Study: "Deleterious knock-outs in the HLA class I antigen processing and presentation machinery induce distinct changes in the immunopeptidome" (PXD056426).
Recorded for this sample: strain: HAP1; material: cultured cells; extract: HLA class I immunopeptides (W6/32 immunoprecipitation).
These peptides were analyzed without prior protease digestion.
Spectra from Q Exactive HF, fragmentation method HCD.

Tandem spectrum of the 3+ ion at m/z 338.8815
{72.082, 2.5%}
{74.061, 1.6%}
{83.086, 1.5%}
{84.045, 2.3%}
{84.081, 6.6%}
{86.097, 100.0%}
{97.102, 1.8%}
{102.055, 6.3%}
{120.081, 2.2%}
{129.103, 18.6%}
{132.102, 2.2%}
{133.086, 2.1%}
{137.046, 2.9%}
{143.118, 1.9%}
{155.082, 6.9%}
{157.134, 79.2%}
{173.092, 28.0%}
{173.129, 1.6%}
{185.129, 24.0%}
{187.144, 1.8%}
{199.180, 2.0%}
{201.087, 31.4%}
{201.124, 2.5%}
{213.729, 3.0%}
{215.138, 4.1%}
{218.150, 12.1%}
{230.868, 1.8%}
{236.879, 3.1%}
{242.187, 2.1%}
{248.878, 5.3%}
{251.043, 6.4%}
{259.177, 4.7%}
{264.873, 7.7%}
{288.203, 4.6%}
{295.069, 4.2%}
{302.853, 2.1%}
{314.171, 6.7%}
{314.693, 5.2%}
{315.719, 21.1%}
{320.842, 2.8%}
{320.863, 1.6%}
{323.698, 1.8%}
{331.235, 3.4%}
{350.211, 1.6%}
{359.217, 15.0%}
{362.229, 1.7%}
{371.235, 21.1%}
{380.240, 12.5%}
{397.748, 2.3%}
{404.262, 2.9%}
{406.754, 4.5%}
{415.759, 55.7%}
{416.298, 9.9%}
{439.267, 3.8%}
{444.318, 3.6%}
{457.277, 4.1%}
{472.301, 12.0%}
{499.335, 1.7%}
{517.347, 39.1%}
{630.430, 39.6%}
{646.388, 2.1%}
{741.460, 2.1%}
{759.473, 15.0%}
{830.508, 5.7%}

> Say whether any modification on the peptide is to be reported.
The answer is no.

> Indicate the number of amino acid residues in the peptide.
The peptide is 9 residues long.

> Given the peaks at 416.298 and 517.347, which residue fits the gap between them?
Observed 101.049, residue mass 101.048, matched to threonine (T).

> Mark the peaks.
y1+ +L at 132.102, y2+ +R at 288.203, y3+ +K at 416.298, y4+ +T at 517.347, y4++ at 259.177, y5+ +L at 630.430, y5++ at 315.719, y6+ +E at 759.473, y6++ at 380.240, y7+ +A at 830.508, y7++ at 415.759, y8++ +L at 472.301, b2+ +AL at 185.129, y4-H2O+ at 499.335, y6-H2O+ at 741.460, y6-H2O++ at 371.235, y7-H2O++ at 406.754, a2+ at 157.134, internal AE-CO at 173.092, internal LT-CO at 187.144, internal AE at 201.087, internal LT at 215.138, internal LAE at 314.171, immonium T at 74.061, immonium E-H2O at 84.045, immonium K-NH3 at 84.081, immonium L/I at 86.097, immonium E at 102.055

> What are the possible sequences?
ALAELTKRL [0.99]

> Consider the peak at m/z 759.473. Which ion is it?
The peak at m/z 759.473 belongs to y6+, i.e. the last 6 residues (ELTKRL), charge 1+.

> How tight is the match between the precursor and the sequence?
theoretical_mz=338.8817; error=-0.6 ppm.

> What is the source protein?
Superkiller complex protein 2 (SKIC2, Q15477), residues 785 to 793.